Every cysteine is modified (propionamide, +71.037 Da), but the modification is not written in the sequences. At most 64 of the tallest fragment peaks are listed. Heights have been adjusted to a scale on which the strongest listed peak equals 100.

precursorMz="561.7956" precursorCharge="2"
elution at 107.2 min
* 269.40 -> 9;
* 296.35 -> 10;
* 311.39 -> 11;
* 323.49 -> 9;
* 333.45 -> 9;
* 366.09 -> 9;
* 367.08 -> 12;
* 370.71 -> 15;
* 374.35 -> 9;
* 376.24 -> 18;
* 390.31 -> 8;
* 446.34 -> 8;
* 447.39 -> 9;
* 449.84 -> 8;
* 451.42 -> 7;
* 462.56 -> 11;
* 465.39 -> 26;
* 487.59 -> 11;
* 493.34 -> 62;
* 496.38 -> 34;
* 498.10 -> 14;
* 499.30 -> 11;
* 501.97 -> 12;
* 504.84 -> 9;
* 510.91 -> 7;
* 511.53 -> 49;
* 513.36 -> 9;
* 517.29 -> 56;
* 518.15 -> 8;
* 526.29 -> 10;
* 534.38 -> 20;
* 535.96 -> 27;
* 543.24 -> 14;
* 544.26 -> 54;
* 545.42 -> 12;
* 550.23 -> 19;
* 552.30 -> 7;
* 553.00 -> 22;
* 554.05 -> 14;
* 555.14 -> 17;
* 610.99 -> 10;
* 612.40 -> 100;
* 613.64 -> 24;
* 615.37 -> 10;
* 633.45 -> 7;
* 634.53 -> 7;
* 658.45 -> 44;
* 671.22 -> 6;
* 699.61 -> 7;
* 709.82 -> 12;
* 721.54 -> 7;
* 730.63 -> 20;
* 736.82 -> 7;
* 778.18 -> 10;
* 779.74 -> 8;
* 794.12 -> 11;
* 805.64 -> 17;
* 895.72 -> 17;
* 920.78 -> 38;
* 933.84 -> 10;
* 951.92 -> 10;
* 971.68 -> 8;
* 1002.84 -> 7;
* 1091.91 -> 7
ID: VNPTVFFDIA
Estimated confidence: 0.98
Other possibilities: none
Error: +0.8 ppm
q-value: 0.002
From protein: Peptidyl-prolyl cis-trans isomerase A (PPIA, P62937)
Taxon: Homo sapiens
Specificity: one end was not made by the enzyme
Order taken from the database: V1-P3, T4-V5, I9-A10
Explained peaks: 612.40 -> y5 | 493.34 -> b5-H2O | 511.53 -> b5 | 658.45 -> b6 | 920.78 -> b8 | 465.39 -> y4 | 553.00 -> parent-H2O++ | 805.64 -> b7 | 311.39 -> b3 | 447.39 -> y4-H2O

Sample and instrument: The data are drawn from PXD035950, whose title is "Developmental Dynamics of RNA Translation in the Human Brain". Sample origin: Homo sapiens. Sample conditions: material: neurons. Protease: trypsin. For these measurements the instrument was LTQ Orbitrap Velos and fragmentation was done by CID. Fragment tolerance: 0.5 m/z.